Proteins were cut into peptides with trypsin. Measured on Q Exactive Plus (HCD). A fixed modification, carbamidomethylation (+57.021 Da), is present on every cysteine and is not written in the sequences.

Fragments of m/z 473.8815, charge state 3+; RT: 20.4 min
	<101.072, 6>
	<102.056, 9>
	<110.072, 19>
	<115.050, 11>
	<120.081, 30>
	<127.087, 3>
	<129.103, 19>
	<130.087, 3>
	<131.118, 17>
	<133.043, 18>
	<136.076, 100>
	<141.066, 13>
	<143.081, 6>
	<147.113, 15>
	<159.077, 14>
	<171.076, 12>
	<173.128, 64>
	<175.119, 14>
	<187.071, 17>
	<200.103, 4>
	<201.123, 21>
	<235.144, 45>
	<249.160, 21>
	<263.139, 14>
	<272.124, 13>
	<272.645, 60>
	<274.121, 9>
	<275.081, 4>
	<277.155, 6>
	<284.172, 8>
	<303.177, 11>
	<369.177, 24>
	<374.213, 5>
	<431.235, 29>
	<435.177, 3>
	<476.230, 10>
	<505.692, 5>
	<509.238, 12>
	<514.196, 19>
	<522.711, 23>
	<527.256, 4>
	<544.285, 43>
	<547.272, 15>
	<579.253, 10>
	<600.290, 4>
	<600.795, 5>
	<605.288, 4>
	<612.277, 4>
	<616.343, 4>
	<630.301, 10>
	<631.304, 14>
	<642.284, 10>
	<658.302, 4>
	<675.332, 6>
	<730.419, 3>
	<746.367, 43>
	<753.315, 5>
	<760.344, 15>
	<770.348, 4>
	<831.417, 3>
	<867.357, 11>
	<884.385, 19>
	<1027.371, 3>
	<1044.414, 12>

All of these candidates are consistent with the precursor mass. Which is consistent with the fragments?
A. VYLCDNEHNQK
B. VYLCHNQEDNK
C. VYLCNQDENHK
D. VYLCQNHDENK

VYLCNQDENHK, listed as C.

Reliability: near certain
Annotated peaks: immonium Q = 101.072; immonium E = 102.056; immonium H = 110.072; y1-H2O = 129.103; y1-NH3 = 130.087; immonium C(cam) = 133.043; immonium Y = 136.076; y1 = 147.113; a2 = 235.144; b2 = 263.139; y2 = 284.172; y8-NH3++ = 514.196; y8++ = 522.711; y4 = 527.256; y9++ = 579.253; y5 = 642.284; y6-NH3 = 753.315; b6-H2O = 760.344; y6 = 770.348; y7-NH3 = 867.357; y7 = 884.385; y8 = 1044.414